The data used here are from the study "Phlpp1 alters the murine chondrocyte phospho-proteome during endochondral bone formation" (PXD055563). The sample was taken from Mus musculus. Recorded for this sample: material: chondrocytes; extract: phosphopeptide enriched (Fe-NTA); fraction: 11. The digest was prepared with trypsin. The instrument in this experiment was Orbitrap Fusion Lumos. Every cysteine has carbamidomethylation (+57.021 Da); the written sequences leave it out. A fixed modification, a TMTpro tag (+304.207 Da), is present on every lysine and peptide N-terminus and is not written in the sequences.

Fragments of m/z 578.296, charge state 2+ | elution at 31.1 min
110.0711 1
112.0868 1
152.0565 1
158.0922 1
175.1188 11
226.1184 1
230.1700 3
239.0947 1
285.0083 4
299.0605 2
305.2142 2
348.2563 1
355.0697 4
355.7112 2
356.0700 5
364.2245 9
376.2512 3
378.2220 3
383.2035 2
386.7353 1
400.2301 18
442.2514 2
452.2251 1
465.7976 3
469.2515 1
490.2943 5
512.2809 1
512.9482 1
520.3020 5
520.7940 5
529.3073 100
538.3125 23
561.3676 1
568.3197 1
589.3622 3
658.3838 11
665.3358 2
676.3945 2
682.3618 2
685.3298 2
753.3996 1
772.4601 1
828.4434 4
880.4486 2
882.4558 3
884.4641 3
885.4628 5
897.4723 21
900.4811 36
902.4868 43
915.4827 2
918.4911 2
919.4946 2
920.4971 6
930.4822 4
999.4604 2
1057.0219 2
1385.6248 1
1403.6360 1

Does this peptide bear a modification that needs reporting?
Yes, it bears phosphorylation on S4.

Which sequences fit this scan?
  ANVS[+79.9663]PQR: fairly high

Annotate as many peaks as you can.
imm(R-NH3) 112.0868, y1-NH3 158.0922, y1 175.1188, PQ internal 226.1184, tag ion 305.2142, a1 348.2563, b1 376.2512, y3-NH3 383.2035, y3 400.2301, y4-H3PO4 469.2515, b2 490.2943, prec-H3PO4²⁺ 529.3073, a3 561.3676, y5-H3PO4 568.3197, b3 589.3622, b4-H3PO4 658.3838, y6-H3PO4 682.3618